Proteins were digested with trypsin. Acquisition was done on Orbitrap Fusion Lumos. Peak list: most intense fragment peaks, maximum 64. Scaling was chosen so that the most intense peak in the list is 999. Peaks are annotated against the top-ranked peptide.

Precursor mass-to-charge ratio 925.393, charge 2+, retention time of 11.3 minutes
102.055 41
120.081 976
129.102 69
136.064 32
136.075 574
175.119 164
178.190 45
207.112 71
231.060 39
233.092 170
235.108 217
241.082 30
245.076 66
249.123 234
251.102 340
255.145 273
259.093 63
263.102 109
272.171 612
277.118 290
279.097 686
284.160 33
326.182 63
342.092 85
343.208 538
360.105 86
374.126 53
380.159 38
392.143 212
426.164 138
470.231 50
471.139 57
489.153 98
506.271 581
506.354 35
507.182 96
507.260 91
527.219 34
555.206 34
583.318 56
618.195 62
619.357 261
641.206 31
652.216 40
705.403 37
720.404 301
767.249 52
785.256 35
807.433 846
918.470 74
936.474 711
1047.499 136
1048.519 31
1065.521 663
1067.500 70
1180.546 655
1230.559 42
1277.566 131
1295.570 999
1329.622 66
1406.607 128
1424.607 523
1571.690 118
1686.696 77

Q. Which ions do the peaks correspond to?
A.
1295.57 → y11
120.08 → imm(F)
807.43 → y7
936.47 → y8
279.10 → b2
1065.52 → y9
1180.55 → y10
272.17 → y2
506.27 → y4
136.08 → imm(Y)
343.21 → y3
1424.61 → y12
251.10 → a2
720.40 → y6
277.12 → internal-FE
255.15 → y2-NH3
619.36 → y5
249.12 → internal-FE-CO
235.11 → internal-YA
392.14 → internal-DFE
175.12 → y1
426.16 → b3
1047.50 → y9-H2O
1277.57 → y11-H2O
1406.61 → y12-H2O
1571.69 → y13
263.10 → internal-DF
360.11 → internal-EDD
342.09 → internal-EDD-H2O
1686.70 → y14
918.47 → y8-H2O
207.11 → internal-YA-CO
245.08 → internal-ED
326.18 → y3-NH3
259.09 → internal-EE
767.25 → b6-H2O
102.06 → imm(E)
652.22 → b5-H2O
231.06 → internal-DD
785.26 → b6
555.21 → b4
241.08 → internal-EE-H2O

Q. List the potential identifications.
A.
#1 YDFEDDEESTIYAPR | 99%

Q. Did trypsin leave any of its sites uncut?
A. No missed cleavages.

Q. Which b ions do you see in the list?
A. b2, b3, b4 and b6.

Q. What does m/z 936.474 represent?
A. m/z 936.474 is assigned as y8, that is, the last 8 residues (ESTIYAPR), charge 1+.